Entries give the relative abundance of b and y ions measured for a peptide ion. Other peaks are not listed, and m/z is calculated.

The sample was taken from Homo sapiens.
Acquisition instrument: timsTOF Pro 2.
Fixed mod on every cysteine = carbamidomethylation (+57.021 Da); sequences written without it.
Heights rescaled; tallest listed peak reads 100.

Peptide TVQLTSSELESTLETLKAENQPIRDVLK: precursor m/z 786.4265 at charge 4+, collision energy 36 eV
mz=329.182, I=86, id=b3+
mz=359.265, I=74, id=y3+
mz=442.266, I=69, id=b4+
mz=543.314, I=50, id=b5+
mz=630.393, I=61, id=y5+
mz=641.859, I=83, id=y11++
mz=705.907, I=64, id=y12++
mz=717.378, I=46, id=b7+
mz=762.449, I=85, id=y13++
mz=812.973, I=100, id=y14++
mz=840.530, I=61, id=y7+
mz=877.494, I=41, id=y15++
mz=934.036, I=61, id=y16++
mz=959.504, I=73, id=b9+
mz=984.560, I=91, id=y17++
mz=1028.076, I=66, id=y18++
mz=1092.597, I=36, id=y19++
mz=1149.139, I=44, id=y20++
mz=1175.579, I=81, id=b11+
mz=1213.661, I=48, id=y21++
mz=1257.153, I=66, id=b23++
mz=1257.177, I=62, id=y22++
mz=1276.627, I=43, id=b12+
mz=1300.693, I=47, id=y23++
mz=1351.216, I=41, id=y24++
mz=1410.806, I=18, id=y12+

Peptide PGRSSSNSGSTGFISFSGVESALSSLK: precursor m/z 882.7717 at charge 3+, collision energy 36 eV
mz=347.229, I=40, id=y3+
mz=434.261, I=39, id=y4+
mz=611.776, I=47, id=b13++
mz=618.382, I=42, id=y6+
mz=668.318, I=100, id=b14++
mz=705.414, I=31, id=y7+
mz=711.834, I=54, id=b15++
mz=773.354, I=31, id=b8+
mz=785.368, I=38, id=b16++
mz=828.884, I=44, id=b17++
mz=834.457, I=31, id=y8+
mz=906.929, I=77, id=b19++
mz=908.970, I=42, id=y18++
mz=971.451, I=44, id=b20++
mz=990.547, I=30, id=y10+
mz=1014.966, I=46, id=b21++
mz=1018.455, I=29, id=b11+
mz=1075.476, I=19, id=b12+
mz=1077.579, I=29, id=y11+
mz=1222.545, I=19, id=b13+
mz=1224.647, I=31, id=y12+
mz=1311.679, I=29, id=y13+
mz=1424.763, I=21, id=y14+

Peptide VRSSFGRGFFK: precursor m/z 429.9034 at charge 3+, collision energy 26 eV
mz=395.720, I=71, id=b7++
mz=424.230, I=100, id=b8++
mz=429.735, I=62, id=y7++
mz=430.241, I=81, id=b4+
mz=497.764, I=100, id=b9++
mz=571.299, I=48, id=b10++
mz=577.309, I=28, id=b5+
mz=634.331, I=48, id=b6+
mz=711.394, I=51, id=y6+

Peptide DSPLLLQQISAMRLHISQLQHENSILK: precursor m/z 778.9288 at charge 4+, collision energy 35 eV
mz=260.197, I=49, id=y2+
mz=300.119, I=60, id=b3+
mz=413.203, I=57, id=b4+
mz=420.732, I=87, id=y7++
mz=460.313, I=48, id=y4+
mz=526.287, I=97, id=b5+
mz=639.371, I=31, id=b6+
mz=705.391, I=76, id=y12++
mz=767.430, I=62, id=b7+
mz=840.457, I=24, id=y7+
mz=909.009, I=30, id=b16++
mz=968.516, I=14, id=y8+
mz=1053.068, I=100, id=y18++
mz=1081.600, I=14, id=y9+
mz=1109.610, I=42, id=y19++
mz=1166.642, I=33, id=b11+
mz=1173.639, I=54, id=y20++
mz=1209.659, I=14, id=y10+
mz=1297.682, I=40, id=b12+

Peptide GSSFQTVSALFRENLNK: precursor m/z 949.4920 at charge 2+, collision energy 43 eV
mz=261.156, I=64, id=y2+
mz=374.240, I=100, id=y3+
mz=379.161, I=84, id=b4+
mz=617.325, I=48, id=y5+
mz=794.368, I=63, id=b8+
mz=865.405, I=32, id=b9+
mz=920.495, I=75, id=y7+
mz=1033.579, I=27, id=y8+
mz=1104.616, I=64, id=y9+
mz=1191.648, I=81, id=y10+
mz=1290.716, I=52, id=y11+
mz=1391.764, I=7, id=y12+
mz=1410.701, I=7, id=b13+

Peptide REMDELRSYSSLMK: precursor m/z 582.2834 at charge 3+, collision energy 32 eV
mz=278.153, I=23, id=y2+
mz=286.151, I=40, id=b2+
mz=417.191, I=18, id=b3+
mz=465.727, I=22, id=b7++
mz=478.269, I=8, id=y4+
mz=509.243, I=26, id=b8++
mz=532.218, I=24, id=b4+
mz=542.795, I=27, id=y9++
mz=565.301, I=30, id=y5+
mz=590.774, I=30, id=b9++
mz=607.316, I=17, id=y10++
mz=634.290, I=25, id=b10++
mz=661.261, I=34, id=b5+
mz=664.829, I=20, id=y11++
mz=677.806, I=46, id=b11++
mz=728.365, I=35, id=y6+
mz=734.348, I=100, id=b12++
mz=774.345, I=22, id=b6+
mz=794.871, I=19, id=y13++
mz=799.869, I=42, id=b13++
mz=815.397, I=23, id=y7+
mz=1084.582, I=2, id=y9+

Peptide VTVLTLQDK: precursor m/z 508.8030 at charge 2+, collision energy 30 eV
mz=300.192, I=11, id=b3+
mz=390.198, I=28, id=y3+
mz=503.282, I=34, id=y4+
mz=514.324, I=6, id=b5+
mz=604.330, I=55, id=y5+
mz=717.414, I=100, id=y6+
mz=816.483, I=90, id=y7+
mz=917.530, I=33, id=y8+

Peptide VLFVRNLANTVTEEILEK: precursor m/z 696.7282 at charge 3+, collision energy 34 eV
mz=213.160, I=6, id=b2+
mz=276.155, I=7, id=y2+
mz=308.202, I=7, id=b5++
mz=360.228, I=11, id=b3+
mz=365.224, I=7, id=b6++
mz=380.708, I=5, id=y6++
mz=389.239, I=18, id=y3+
mz=421.766, I=2, id=b7++
mz=431.232, I=17, id=y7++
mz=457.285, I=8, id=b8++
mz=459.297, I=6, id=b4+
mz=480.766, I=1, id=y8++
mz=502.324, I=11, id=y4+
mz=514.306, I=15, id=b9++
mz=531.290, I=7, id=y9++
mz=564.830, I=32, id=b10++
mz=588.311, I=6, id=y10++
mz=614.364, I=7, id=b11++
mz=615.398, I=4, id=b5+
mz=631.366, I=22, id=y5+
mz=664.888, I=6, id=b12++
mz=729.409, I=6, id=b13++
mz=729.441, I=6, id=b6+
mz=737.393, I=5, id=y13++
mz=760.409, I=30, id=y6+
mz=793.930, I=6, id=b14++
mz=815.444, I=12, id=y14++
mz=842.525, I=15, id=b7+
mz=850.473, I=4, id=b15++
mz=861.456, I=100, id=y7+
mz=864.978, I=26, id=y15++
mz=913.562, I=36, id=b8+
mz=938.512, I=76, id=y16++
mz=960.525, I=27, id=y8+
mz=971.536, I=5, id=b17++
mz=995.054, I=17, id=y17++
mz=1027.605, I=18, id=b9+
mz=1061.573, I=21, id=y9+
mz=1128.652, I=14, id=b10+
mz=1175.615, I=10, id=y10+
mz=1227.721, I=6, id=b11+
mz=1246.652, I=6, id=y11+
mz=1328.769, I=1, id=b12+
mz=1359.737, I=1, id=y12+
mz=1473.780, I=3, id=y13+